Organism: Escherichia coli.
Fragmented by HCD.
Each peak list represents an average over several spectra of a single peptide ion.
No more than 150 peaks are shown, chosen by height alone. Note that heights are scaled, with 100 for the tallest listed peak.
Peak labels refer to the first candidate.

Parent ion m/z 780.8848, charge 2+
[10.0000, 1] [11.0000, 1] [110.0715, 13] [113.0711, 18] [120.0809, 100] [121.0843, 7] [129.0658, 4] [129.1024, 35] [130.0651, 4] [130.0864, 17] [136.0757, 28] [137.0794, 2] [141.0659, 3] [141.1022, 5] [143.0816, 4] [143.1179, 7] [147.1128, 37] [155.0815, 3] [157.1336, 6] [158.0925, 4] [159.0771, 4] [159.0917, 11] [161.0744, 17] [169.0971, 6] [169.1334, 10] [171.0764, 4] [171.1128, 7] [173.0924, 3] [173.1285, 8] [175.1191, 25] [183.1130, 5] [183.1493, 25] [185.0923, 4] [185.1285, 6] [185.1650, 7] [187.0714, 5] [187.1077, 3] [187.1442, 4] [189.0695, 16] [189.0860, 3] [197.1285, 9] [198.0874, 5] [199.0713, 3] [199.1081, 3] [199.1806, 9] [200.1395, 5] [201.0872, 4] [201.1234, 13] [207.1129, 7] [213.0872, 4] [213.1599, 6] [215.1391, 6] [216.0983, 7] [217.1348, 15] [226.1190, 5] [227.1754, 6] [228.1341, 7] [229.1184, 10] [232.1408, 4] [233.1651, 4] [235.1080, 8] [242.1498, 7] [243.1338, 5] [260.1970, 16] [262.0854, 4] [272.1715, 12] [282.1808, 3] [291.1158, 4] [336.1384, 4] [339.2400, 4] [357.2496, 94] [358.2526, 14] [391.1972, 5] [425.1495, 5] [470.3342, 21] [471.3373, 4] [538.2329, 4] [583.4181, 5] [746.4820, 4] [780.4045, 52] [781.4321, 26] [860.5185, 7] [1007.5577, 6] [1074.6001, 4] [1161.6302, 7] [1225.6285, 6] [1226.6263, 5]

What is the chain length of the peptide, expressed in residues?
The peptide has 13 residues.

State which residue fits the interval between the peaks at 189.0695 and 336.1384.
For a gap of 147.0689, the match is phenylalanine (F), with residue mass 147.0684.

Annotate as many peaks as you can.
- y(1) +K, 147.1128
- y(2) +L, 260.1970
- y(3) +P, 357.2496
- y(4) +L, 470.3342
- y(5) +L, 583.4181
- y(6) +Y, 746.4820
- y(7) +N, 860.5185
- y(8) +M(+15.99), 1007.5577
- y(10) +SM, 1225.6285
- b(2) +GM, 189.0695
- b(3) +F, 336.1384
- y(1)-H2O, 129.1024
- y(1)-NH3, 130.0864
- y(3)-H2O, 339.2400
- y(9)-CH4SO, 1074.6001
- y(10)-CH4SO, 1161.6302
- a(2), 161.0744
- LL-CO internal, 199.1806
- FS-CO internal, 207.1129
- LL internal, 227.1754
- FS internal, 235.1080
- M(+15.99)N internal, 262.0854
- NYL internal, 391.1972
- M(+15.99)NY internal, 425.1495
- M(+15.99)NYL internal, 538.2329
- imm. F, 120.0809
- imm. Y, 136.0757
- imm. F iso1, 121.0843
- imm. Y iso1, 137.0794
- y(3) iso1, 358.2526
- y(4) iso1, 471.3373
- y(10) iso1, 1226.6263

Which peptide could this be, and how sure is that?
GMFSMM(+15.99)NYLLPLK 0.95

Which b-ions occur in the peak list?
b2 and b3.

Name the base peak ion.
Peak at m/z 120.0809, assigned imm. F: the immonium ion of phenylalanine.